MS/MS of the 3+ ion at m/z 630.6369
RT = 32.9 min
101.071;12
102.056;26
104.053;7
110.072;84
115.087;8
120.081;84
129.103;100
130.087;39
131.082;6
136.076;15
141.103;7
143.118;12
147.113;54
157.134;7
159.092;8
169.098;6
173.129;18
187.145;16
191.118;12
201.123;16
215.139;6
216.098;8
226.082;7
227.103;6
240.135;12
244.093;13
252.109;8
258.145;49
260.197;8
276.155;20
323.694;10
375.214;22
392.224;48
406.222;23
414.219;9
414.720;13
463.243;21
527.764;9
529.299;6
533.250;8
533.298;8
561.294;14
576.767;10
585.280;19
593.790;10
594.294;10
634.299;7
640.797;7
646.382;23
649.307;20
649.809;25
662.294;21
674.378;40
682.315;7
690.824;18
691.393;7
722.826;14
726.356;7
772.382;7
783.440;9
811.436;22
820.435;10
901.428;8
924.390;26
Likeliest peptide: AFRWLHNEDQM[Oxidation]AVEK
Certainty: 0.99
Matched intensity: 70% | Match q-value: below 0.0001 | Protein match: Transaldolase (Taldo1, Q93092) | Measured neutral mass: 1888.889 Da | Residues the ladder does not order: A1-R3, A12-V13
Fragment annotation:
101.071;12 "immonium Q"
102.056;26 "immonium E"
104.053;7 "immonium M"
110.072;84 "immonium H"
115.087;8 "?"
120.081;84 "immonium F"
129.103;100 "y1-H2O"
130.087;39 "y1-NH3"
131.082;6 "?"
136.076;15 "?"
141.103;7 "?"
143.118;12 "?"
147.113;54 "y1"
157.134;7 "?"
159.092;8 "immonium W"
169.098;6 "?"
173.129;18 "?"
187.145;16 "?"
191.118;12 "a2"
201.123;16 "?"
215.139;6 "?"
216.098;8 "int NE-CO"
226.082;7 "int NE-H2O"
227.103;6 "?"
240.135;12 "?"
244.093;13 "int NE"
252.109;8 "int HN"
258.145;49 "y2-H2O"
260.197;8 "?"
276.155;20 "y2"
323.694;10 "?"
375.214;22 "b3"
392.224;48 "?"
406.222;23 "b6^2+"
414.219;9 "?"
414.720;13 "?"
463.243;21 "b7^2+"
527.764;9 "b8^2+"
529.299;6 "y5-CH4SO"
533.250;8 "?"
533.298;8 "a4"
561.294;14 "b4"
576.767;10 "b9-NH3^2+"
585.280;19 "b9^2+"
593.790;10 "?"
594.294;10 "?"
634.299;7 "?"
640.797;7 "b10-NH3^2+"
646.382;23 "a5"
649.307;20 "b10^2+"
649.809;25 "b10^2+ iso1"
662.294;21 "?"
674.378;40 "b5"
682.315;7 "?"
690.824;18 "?"
691.393;7 "?"
722.826;14 "b11^2+"
726.356;7 "?"
772.382;7 "y7-CH4SO"
783.440;9 "a6"
811.436;22 "b6"
820.435;10 "?"
901.428;8 "y14-NH3^2+"
924.390;26 "?"

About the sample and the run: The sample was taken from Mus musculus. Experimental condition: fraction: SAX fraction pH 3. Digestion of the proteins employed trypsin. Ions fragmented via HCD.